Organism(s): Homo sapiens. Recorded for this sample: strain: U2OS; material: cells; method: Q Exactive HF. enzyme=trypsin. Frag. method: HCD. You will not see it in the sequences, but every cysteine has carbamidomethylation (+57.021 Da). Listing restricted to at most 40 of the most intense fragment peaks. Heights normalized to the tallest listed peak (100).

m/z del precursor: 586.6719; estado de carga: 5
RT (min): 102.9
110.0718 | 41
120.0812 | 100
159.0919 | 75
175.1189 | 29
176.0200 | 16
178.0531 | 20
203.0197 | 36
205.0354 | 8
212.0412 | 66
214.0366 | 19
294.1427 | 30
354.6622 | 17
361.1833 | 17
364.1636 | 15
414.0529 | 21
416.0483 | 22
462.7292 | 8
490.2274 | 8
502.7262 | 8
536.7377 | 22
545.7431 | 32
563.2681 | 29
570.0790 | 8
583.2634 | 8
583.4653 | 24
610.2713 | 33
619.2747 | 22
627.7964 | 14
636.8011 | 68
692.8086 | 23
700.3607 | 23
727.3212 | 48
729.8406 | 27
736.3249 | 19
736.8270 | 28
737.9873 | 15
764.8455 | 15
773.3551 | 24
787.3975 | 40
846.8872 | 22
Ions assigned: 175.1189 y1 +R | 361.1833 y3 +AD | 490.2274 y4 +E | 294.1427 y5++ +P | 700.3607 y6 +L | 787.3975 y7 +S | 462.7292 y8++ +H | 563.2681 y10++ +SN | 636.8011 y11++ +F | 729.8406 y12++ +W | 773.3551 y13++ +S | 846.8872 y14++ +F | 354.6622 b6++ | 545.7431 b10++ | 364.1636 b10+++ | 619.2747 b11++ +F | 692.8086 b12++ +F | 736.3249 b13++ +S | 627.7964 y11-H2O++ | 764.8455 y13-NH3++ | 536.7377 b10-H2O++ | 610.2713 b11-H2O++ | 727.3212 b13-H2O++ | 583.2634 precursor-NH3^5 | 110.0718 imm H | 120.0812 imm F | 159.0919 imm W | 583.4653 precursor-NH3^5 13C | 736.8270 b13++ 13C
Candidate: RHGNQDASHSFFSWFSNHSLPEADR
Estimated confidence: 0.99
PTMs: none
Monoisotopic mass: 2928.3076 Da
Source protein: Testis-specific Y-encoded-like protein 2 (TSPYL2, Q9H2G4)
Order not fixed by the main ion series: R1-D6, A7-S10, S16-N17, A23-D24